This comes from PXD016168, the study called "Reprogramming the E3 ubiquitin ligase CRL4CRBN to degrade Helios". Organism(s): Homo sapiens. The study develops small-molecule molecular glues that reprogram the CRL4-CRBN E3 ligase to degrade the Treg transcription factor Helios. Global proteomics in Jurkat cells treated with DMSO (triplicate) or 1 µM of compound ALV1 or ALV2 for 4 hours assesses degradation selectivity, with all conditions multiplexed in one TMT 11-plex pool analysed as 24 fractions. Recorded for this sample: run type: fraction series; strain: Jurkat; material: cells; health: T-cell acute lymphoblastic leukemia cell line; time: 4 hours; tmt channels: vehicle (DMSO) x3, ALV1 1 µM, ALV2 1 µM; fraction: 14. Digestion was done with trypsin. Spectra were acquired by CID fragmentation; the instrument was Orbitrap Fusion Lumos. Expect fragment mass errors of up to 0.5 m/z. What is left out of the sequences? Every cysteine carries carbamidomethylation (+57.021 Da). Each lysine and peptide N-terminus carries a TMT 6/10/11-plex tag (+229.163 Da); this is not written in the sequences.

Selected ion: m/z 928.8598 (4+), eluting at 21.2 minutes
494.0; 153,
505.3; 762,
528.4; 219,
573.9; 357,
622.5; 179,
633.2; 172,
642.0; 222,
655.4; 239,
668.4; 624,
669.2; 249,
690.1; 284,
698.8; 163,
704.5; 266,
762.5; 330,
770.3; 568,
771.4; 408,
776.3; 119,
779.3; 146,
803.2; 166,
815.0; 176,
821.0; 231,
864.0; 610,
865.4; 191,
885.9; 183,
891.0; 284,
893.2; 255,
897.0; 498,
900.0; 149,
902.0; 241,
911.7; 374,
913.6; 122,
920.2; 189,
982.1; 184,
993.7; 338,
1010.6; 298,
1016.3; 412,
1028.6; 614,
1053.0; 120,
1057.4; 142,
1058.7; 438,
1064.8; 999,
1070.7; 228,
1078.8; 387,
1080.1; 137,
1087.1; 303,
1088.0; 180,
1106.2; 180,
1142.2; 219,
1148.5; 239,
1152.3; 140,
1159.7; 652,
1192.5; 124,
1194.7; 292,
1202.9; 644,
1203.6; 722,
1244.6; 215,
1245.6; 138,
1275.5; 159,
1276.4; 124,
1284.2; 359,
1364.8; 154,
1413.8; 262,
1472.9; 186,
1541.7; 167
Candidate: CDQHTDCYSCTANTNDCHWCNDHCVPR, probability 0.99
Modifications: only the fixed ones | Formula: C143[13C]4H215N48[15N]O53S6 | Calculated monoisotopic mass: 3711.4064 Da | Precursor mass error: +1.0 ppm | Explained intensity: 31% | Bonds covered: 13 of 26 | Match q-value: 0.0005 | Protein: Attractin (ATRN, O75882) | Position in protein: 704-730 | Measured neutral mass: 3711.410 Da | Order not fixed by the main ion series: C1-D2, T5-D6, A12-D16, C17-H18, C20-D22, H23-R27
Matched peaks: 668.4 y5 | 1057.4 y8 | 622.5 y9(2+) | 1028.6 y16(2+) | 1078.8 y17(2+) | 1202.9 y19(2+) | 1284.2 y20(2+) | 505.3 b2 | 633.2 b3 | 770.3 b4 | 494.0 b6(2+) | 573.9 b7(2+) | 655.4 b8(2+) | 698.8 b9(2+) | 1087.1 b16(2+) | 669.2 y5 isotope